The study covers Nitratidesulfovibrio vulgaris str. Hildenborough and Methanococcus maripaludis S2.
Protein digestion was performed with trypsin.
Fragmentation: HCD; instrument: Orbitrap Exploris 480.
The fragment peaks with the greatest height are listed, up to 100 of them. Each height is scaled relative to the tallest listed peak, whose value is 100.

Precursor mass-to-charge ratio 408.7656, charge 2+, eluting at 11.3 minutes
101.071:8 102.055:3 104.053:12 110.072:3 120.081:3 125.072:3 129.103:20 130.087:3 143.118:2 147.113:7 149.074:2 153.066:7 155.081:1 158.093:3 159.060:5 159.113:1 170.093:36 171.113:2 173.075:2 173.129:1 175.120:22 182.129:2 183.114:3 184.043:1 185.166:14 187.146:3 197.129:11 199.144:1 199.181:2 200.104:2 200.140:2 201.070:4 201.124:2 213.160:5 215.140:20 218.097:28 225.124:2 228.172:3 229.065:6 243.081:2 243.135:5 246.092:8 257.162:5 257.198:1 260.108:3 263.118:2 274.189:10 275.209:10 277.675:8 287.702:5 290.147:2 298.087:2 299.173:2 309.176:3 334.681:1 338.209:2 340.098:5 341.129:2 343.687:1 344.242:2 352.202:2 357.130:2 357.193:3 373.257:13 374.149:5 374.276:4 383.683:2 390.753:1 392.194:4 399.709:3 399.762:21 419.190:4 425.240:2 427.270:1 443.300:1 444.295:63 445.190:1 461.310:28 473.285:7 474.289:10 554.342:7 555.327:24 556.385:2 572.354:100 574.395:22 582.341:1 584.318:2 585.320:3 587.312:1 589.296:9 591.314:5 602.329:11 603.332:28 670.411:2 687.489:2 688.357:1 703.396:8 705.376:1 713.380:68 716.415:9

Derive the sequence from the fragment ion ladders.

Precursor (2+) at m/z 408.7656: neutral mass 815.517 Da.

Stepping through the y ions from the C-terminus, beginning from water plus a proton (19.018):
y1 147.113: +128.095 = K
y2 275.209: +128.096 = K
y3 374.276: +99.067 = V
y4 461.310: +87.034 = S
y5 574.395: +113.085 = L/I
MH+ minus the last y ion: 242.13 = a gap that could be E + L/I, or K + N

b series, N-terminal end first, starting from the mass of a proton (1.007):
b2 243.135: +242.128 = a gap that could be E + L/I, or K + N
b(n) 670.411: +427.276 = a gap, left open
Between the last b ion and the whole peptide (MH+ - H2O): 128.10 = K

So far the sequence reads {242.128}LSVKK, with masses in place of the unread parts. I and L are not distinguished.

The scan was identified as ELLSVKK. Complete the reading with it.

242.128 Da is EL, whose residues add up to 242.127.
Its calculated mass is 815.512 Da, and the precursor gives 815.517.

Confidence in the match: 99%
What each peak is: a1+ 102.055; y1-H2O+ 129.103; y1-NH3+ 130.087; y1+ 147.113; a2+ 215.140; b2-H2O+ 225.124; b2+ 243.135; y2-H2O+ 257.198; y2+ 275.209; y5++ 287.702; b3-H2O+ 338.209; y6++ 344.242; y3+ 374.276; p-H2O++ 399.762; b4-H2O+ 425.240; y4-H2O+ 443.300; y4+ 461.310; y5-H2O+ 556.385; y5+ 574.395; b6+ 670.411
Likely co-fragmented peptide: NMQAVVR/2 at m/z 409.22, with y1+ 175.120; b2+ 246.092; y2+ 274.189; y3+ 373.257; b3+ 374.149; y4+ 444.295; b4+ 445.190; y5+ 572.354; y6+ 703.396